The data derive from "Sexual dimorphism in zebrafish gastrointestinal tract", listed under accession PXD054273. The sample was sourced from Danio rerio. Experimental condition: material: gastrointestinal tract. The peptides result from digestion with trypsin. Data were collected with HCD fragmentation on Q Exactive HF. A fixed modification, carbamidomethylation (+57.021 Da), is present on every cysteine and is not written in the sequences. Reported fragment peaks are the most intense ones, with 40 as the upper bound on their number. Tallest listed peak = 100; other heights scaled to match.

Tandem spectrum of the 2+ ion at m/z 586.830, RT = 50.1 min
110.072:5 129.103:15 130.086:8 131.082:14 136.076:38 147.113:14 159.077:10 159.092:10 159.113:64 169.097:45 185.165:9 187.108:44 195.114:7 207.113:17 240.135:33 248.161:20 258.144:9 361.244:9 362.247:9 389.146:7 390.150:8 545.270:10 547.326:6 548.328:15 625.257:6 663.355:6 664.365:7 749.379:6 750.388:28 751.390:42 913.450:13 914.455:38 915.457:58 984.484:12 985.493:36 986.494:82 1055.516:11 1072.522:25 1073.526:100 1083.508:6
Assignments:
147.113: y1 +K
248.161: y2 +T
129.103: y1-H2O
130.086: y1-NH3
Rank 1: NEDLQLLVTK (tentative)